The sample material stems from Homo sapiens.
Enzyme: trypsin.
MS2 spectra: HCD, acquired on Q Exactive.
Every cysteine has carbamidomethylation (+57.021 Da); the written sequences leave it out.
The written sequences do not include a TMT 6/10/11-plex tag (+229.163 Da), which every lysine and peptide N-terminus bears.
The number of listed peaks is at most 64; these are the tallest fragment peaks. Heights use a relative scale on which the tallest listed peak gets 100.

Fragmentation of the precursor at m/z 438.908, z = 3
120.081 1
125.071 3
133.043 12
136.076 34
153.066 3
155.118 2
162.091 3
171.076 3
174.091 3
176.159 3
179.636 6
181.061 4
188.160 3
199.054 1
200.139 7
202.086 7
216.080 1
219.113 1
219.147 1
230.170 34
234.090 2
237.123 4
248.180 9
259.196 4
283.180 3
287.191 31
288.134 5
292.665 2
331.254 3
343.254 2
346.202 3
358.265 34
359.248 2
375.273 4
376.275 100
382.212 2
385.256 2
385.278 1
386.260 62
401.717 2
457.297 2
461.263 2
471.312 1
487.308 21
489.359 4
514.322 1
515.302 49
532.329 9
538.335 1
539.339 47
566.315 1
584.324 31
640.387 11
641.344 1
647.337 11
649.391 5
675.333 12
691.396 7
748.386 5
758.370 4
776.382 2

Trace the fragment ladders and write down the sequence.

Given a precursor m/z of 438.908 and a charge of 3+, the neutral mass equals 1313.702 Da.

Starting from water plus a proton (19.018), the y series reads from the C-terminus:
y1 376.275: +357.257 = K(+229.16)
y2 539.339: +163.064 = Y
y3 640.387: +101.048 = T
From: last y ion; to: whole peptide (MH+); difference: 674.32 = a gap, left open

b ions, from the N-terminus, starting at a proton (1.007):
b1 287.191: +286.184 = G with the terminal +229.16
b2 386.260: +99.069 = V
b3 515.302: +129.042 = E
b4 675.333: +160.031 = C(+57.02)
b5 776.382: +101.049 = T
Remainder from the last b ion to MH+ minus water: 520.32 = possibly K(+229.16) + Y (order not shown)

The peptide assignment is GVECTYK, for which the calculated mass is 1313.706 Da.

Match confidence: 0.99
Matched peaks: 133.043 is imm(C(cam)); 136.076 is imm(Y); 230.170 is intact tag; 259.196 is a(1); 287.191 is b(1); 358.265 is a(2); 359.248 is y(1)-NH3; 376.275 is y(1); 386.260 is b(2); 487.308 is a(3); 515.302 is b(3); 539.339 is y(2); 640.387 is y(3); 647.337 is a(4); 675.333 is b(4); 748.386 is a(5); 758.370 is b(5)-H2O; 776.382 is b(5)